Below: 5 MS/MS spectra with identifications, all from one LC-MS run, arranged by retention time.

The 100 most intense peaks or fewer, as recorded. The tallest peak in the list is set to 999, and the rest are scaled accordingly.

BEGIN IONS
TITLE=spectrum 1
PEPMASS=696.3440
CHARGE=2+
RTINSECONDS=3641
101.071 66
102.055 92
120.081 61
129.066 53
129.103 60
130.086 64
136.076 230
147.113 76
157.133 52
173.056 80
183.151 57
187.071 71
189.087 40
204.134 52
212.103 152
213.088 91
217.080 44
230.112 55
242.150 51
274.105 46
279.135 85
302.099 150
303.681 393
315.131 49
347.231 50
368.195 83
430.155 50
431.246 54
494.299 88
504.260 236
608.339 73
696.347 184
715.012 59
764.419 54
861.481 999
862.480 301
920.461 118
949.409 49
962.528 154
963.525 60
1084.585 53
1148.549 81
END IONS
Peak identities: immonium Q at 101.071 | immonium E at 102.055 | immonium F at 120.081 | y1-H2O at 129.103 | y1-NH3 at 130.086 | y1 at 147.113 | b2 at 173.056 | internal-GE at 187.071 | internal-QT-H2O at 212.103 | internal-QT at 230.112 | a3 at 274.105 | b3 at 302.099 | internal-GEQ at 315.131 | y3 at 347.231 | internal-PGVN at 368.195 | b4 at 430.155 | y8^2 at 431.246 | y4 at 494.299 | y5 at 608.339 | precursor^2 at 696.347 | y7 at 764.419 | y8 at 861.481 | y8 isotope at 862.480 | y9 at 962.528 | y9 isotope at 963.525
Candidate: DGEQTPGVNFSIK
Confidence: 99%
Chemical formula: C60H94N16O22; Precursor error: +0.4 ppm; Cleavages seen: 9 of 12; Taxon: Streptococcus mutans; Residues the ladder does not order: D1-G2, G7-V8, S11-I12

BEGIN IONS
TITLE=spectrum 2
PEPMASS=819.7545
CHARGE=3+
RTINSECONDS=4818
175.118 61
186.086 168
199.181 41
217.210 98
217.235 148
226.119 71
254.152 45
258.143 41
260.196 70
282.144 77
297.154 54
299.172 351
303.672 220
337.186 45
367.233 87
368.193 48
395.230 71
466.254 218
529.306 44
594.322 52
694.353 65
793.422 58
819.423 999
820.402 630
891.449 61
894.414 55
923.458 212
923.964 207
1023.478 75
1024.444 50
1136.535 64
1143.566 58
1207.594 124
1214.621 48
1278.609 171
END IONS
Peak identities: b2 at 186.086 | internal-PAG at 226.119 | y2 at 260.196 | b3-NH3 at 282.144 | internal-PAGA at 297.154 | b3 at 299.172 | internal-PAGAA at 368.193 | b4-NH3 at 395.230 | b6-H2O at 594.322 | b10-NH3 at 891.449 | y7 at 894.414 | y18^2 at 923.458 | y18^2 isotope at 923.964 | y8 at 1023.478 | y9 at 1136.535 | y10 at 1207.594 | y11-CH4SO at 1214.621 | y11 at 1278.609
Candidate: QGIIAEPAGAASIAALEEM[+15.9949]KDDIK
Confidence: 90%
Chemical formula: C105H177N27O38S; Precursor error: -2.1 ppm; Cleavages seen: 9 of 23; Taxon: Streptococcus mutans; Residues the ladder does not order: Q1-G2, I4-E6, P7-I13, E18-D22, I23-K24

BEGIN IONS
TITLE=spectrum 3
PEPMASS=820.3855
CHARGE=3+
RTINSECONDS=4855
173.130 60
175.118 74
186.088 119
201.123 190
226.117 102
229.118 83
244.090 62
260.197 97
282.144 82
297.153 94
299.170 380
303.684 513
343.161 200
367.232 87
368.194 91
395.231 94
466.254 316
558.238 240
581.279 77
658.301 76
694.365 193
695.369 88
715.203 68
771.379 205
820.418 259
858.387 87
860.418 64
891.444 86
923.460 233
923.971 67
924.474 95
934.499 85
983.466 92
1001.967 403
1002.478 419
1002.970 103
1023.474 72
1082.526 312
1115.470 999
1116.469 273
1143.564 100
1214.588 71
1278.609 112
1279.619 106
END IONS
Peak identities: y1 at 175.118 | y9^2 at 558.238 | b5 at 658.301 | b6 at 771.379 | y7 at 858.387 | b8 at 983.466 | b9 at 1082.526 | y9 at 1115.470 | y9 isotope at 1116.469
Candidate: IEMHFLPDVYVPC[+57.0215]EVC[+57.0215]HGTR
Confidence: 90%
Chemical formula: C108H163N29O31S3; Precursor error: +4.7 ppm; Cleavages seen: 7 of 19; Taxon: Streptococcus mutans; Residues the ladder does not order: I1-F5, P7-D8, Y10-V11, P12-C13, E14-T19

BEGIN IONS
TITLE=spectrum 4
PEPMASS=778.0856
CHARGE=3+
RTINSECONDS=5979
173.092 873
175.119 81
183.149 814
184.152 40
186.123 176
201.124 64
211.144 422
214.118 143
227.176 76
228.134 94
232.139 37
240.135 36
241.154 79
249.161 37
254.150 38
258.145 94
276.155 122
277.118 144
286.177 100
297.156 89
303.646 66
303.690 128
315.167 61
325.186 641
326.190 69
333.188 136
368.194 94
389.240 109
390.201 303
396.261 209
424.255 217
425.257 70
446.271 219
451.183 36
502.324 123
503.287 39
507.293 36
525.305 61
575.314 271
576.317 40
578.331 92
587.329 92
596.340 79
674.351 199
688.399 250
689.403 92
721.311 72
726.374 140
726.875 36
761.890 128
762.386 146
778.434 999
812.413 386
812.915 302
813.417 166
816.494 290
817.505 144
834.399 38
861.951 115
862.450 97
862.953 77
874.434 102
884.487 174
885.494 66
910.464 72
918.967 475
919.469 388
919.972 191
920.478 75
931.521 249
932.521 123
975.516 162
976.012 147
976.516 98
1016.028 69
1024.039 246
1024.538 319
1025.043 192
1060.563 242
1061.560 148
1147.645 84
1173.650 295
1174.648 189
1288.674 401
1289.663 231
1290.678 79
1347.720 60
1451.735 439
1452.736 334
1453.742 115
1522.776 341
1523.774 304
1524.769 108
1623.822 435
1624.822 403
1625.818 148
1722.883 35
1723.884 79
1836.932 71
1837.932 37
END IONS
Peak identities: b2 at 173.092 | y1 at 175.119 | internal-LP-CO at 183.149 | internal-LP-CO isotope at 184.152 | internal-NV-CO at 186.123 | internal-VT at 201.124 | internal-LP at 211.144 | internal-NV at 214.118 | internal-IN at 228.134 | y2 at 232.139 | b3 at 286.177 | internal-NVT-H2O at 297.156 | internal-NVT at 315.167 | internal-PIN at 325.186 | internal-PIN isotope at 326.190 | y3 at 333.188 | internal-PINV at 424.255 | internal-PINV isotope at 425.257 | y4 at 446.271 | internal-TAYD at 451.183 | internal-PINVT at 525.305 | y5 at 575.314 | y5 isotope at 576.317 | y10^2 at 587.329 | internal-PINVTA at 596.340 | y6 at 688.399 | y6 isotope at 689.403 | y12^2 at 726.374 | y12^2 isotope at 726.875 | y13^2 at 761.890 | y13^2 isotope at 762.386 | y14^2 at 812.413 | y14^2 isotope at 812.915 | y14^2 2nd isotope at 813.417 | y7 at 816.494 | y7 isotope at 817.505 | y15^2 at 861.951 | y15^2 isotope at 862.450 | y15^2 2nd isotope at 862.953 | y16-NH3^2 at 910.464 | y16^2 at 918.967 | y16^2 isotope at 919.469 | y16^2 2nd isotope at 919.972 | y16^2 3rd isotope at 920.478 | y8 at 931.521 | y8 isotope at 932.521 | y17^2 at 975.516 | y17^2 isotope at 976.012 | y17^2 2nd isotope at 976.516 | y18^2 at 1024.039 | y18^2 isotope at 1024.538 | y18^2 2nd isotope at 1025.043 | y9 at 1060.563 | y9 isotope at 1061.560 | y10 at 1173.650 | y10 isotope at 1174.648 | y11 at 1288.674 | y12 at 1451.735 | y12 isotope at 1452.736 | y12 2nd isotope at 1453.742 | y13 at 1522.776 | y13 isotope at 1523.774 | y13 2nd isotope at 1524.769 | y14 at 1623.822 | y14 isotope at 1624.822 | y14 2nd isotope at 1625.818 | y15 at 1722.883 | y16 at 1836.932 | y16 isotope at 1837.932
Candidate: TALPINVTAYDLEDKLEITGR
Confidence: 99%
Chemical formula: C103H170N26O35; Precursor error: +1.2 ppm; Cleavages seen: 19 of 20; Taxon: Streptococcus mutans; Residues the ladder does not order: T1-A2

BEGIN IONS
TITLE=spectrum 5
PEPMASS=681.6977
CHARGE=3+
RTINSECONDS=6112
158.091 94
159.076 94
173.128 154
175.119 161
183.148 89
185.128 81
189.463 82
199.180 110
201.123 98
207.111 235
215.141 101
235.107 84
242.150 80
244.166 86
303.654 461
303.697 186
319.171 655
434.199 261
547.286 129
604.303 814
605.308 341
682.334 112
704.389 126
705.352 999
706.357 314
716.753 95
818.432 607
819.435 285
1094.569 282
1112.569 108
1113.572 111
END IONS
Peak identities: y1-NH3 at 158.091 | internal-TG at 159.076 | internal-TV-CO at 173.128 | y1 at 175.119 | internal-TV at 201.123 | internal-SF-CO at 207.111 | internal-SF at 235.107 | y3 at 319.171 | y4 at 434.199 | y5 at 547.286 | y6 at 604.303 | y6 isotope at 605.308 | b6 at 704.389 | y7 at 705.352 | y7 isotope at 706.357 | y8 at 818.432 | y8 isotope at 819.435 | b10 at 1112.569 | b10 isotope at 1113.572
Candidate: VKFETVSFSSILTGIDSGR
Confidence: 99%
Chemical formula: C91H147N23O30; Precursor error: +1.4 ppm; Cleavages seen: 9 of 18; Taxon: Streptococcus mutans; Residues the ladder does not order: V1-V6, S7-S10, S17-G18

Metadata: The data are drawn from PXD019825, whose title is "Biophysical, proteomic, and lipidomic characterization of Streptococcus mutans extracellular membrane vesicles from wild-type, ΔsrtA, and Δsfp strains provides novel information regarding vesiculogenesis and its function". Sample organism: Streptococcus mutans serotype C. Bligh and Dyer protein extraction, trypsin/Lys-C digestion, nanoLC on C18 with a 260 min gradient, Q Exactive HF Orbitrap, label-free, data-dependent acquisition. Conditions of this sample: material: cytoplasmic membrane; medium: Terleckyj defined medium; genotype: wild type. The protein sample was treated with trypsin for digestion. Source instrument: Q Exactive HF.